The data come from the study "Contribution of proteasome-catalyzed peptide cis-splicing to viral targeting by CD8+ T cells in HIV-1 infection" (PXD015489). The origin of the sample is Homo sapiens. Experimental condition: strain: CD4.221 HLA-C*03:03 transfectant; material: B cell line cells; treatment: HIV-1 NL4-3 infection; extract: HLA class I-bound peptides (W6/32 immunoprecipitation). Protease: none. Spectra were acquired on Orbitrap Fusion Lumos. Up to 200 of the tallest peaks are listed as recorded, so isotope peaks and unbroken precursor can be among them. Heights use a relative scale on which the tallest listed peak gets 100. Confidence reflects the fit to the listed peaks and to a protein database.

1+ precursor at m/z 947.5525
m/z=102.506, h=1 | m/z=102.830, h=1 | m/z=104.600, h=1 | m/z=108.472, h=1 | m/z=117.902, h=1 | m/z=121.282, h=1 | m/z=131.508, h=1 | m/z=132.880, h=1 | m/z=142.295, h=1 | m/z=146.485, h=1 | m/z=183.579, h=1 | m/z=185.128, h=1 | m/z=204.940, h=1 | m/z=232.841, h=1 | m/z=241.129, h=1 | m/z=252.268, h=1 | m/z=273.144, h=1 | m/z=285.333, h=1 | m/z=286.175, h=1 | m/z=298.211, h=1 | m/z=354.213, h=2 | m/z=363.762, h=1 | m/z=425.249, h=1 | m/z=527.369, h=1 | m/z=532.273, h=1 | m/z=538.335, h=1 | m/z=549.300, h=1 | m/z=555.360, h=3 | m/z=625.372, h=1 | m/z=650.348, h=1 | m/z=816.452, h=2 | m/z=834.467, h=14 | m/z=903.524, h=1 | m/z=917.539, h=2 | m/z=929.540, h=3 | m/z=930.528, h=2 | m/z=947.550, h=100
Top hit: LALTRSSSL [secure, 99%]
Mass error: +0.5 ppm | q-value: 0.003 | Observed mass: 946.545 Da | Residues whose order the peaks leave open: none
Fragment assignments:
* 947.550 = parent
* 834.467 = y8
* 555.360 = b5
* 929.540 = parent-18
* 930.528 = parent-17
* 816.452 = b8
* 185.128 = b2
* 298.211 = b3
* 538.335 = b5-17
* 549.300 = y5
* 532.273 = y5-17
* 625.372 = b6-17
* 650.348 = y6
* 286.175 = ALT internal